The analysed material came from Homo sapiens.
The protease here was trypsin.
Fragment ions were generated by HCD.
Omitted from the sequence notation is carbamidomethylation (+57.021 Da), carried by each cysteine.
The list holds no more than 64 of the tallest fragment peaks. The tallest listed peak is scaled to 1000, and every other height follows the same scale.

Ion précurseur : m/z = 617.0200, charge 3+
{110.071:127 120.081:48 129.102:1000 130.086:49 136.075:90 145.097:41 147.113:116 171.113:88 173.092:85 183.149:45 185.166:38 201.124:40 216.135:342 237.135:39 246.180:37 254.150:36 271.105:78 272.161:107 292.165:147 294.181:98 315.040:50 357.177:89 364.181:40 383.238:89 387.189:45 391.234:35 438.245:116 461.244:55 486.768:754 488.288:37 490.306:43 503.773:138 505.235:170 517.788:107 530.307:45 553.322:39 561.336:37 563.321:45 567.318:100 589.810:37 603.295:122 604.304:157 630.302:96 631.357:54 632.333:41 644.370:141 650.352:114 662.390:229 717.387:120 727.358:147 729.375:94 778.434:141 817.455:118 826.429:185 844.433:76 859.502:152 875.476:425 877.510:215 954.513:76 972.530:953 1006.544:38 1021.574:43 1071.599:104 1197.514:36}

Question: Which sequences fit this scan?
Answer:
- SKTAVYKVPPFTFHVK (99%)

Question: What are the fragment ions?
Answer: imm H = 110.071; imm F = 120.081; y1-H2O = 129.102; y1-NH3 = 130.086; imm Y = 136.075; internal TA-CO = 145.097; y1 = 147.113; internal AV = 171.113; internal TA = 173.092; b2 = 216.135; internal HV = 237.135; y2 = 246.180; internal TAV-H2O = 254.150; internal TAV = 272.161; internal YK = 292.165; internal VPP = 294.181; y3 = 383.238; internal VYK = 391.234; y7++ = 438.245; y8++ = 486.768; internal YKVP = 488.288; y4 = 530.307; internal PFTFH = 630.302; y5 = 631.357; b6-H2O = 632.333; b6 = 650.352; internal PPFTFH = 727.358; internal PFTFHV = 729.375; b7 = 778.434; y14++ = 817.455; b8-H2O = 859.502; y7 = 875.476; b8 = 877.510; y8-H2O = 954.513; y8 = 972.530; b10 = 1071.599

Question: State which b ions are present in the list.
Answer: b2, b6, b7, b8 and b10.

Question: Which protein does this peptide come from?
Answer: Caveolae-associated protein 1 (CAVIN1, Q6NZI2), residues 311 to 326.

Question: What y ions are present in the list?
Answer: y1, y2, y3, y4, y5, y7, y8 and y14.

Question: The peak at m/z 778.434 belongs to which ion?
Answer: m/z 778.434 represents b7, namely the first 7 residues (SKTAVYK), charge 1+.